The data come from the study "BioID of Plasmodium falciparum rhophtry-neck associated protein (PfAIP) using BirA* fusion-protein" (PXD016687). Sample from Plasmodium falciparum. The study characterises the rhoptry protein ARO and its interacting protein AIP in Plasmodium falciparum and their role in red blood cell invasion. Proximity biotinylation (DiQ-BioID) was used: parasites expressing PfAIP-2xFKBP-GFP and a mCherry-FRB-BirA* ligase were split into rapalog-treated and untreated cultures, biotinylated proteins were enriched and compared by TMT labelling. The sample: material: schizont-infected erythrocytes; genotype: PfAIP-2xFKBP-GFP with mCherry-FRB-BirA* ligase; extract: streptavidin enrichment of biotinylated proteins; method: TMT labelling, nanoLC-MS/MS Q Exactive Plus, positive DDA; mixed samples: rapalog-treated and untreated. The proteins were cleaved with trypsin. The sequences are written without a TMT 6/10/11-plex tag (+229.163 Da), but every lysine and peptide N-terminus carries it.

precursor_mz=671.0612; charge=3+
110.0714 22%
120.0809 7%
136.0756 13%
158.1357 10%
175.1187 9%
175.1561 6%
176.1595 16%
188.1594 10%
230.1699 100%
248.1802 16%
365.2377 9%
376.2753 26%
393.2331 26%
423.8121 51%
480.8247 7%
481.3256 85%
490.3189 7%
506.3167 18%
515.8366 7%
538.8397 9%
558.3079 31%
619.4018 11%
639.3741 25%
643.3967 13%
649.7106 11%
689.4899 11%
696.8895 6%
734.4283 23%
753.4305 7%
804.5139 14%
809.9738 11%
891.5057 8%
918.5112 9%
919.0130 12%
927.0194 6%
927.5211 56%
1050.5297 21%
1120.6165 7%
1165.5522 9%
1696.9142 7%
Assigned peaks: 230.1699 intact tag, 481.3256 y4++, 423.8121 y3++, 393.2331 b1, 376.2753 y1, 639.3741 y7++, 734.4283 b4, 1050.5297 b7, 506.3167 b2, 136.0756 imm(Y), 619.4018 b3, 809.9738 y10++, 538.8397 y5++, 365.2377 a1, 1165.5522 b8, 753.4305 y9++, 696.8895 y8++
Possible identities: {"YLLDNSN(deam)DIKK": "98%"}
PTMs: deamidation on N7
Formula: C82[13C]12H154N17[15N]3O27
Precursor error: +0.6 ppm
Cleavages seen: 8 of 10
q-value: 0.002
Protein match: High molecular weight rhoptry protein 2 (RhopH2, Q8I060)
Organism: Plasmodium falciparum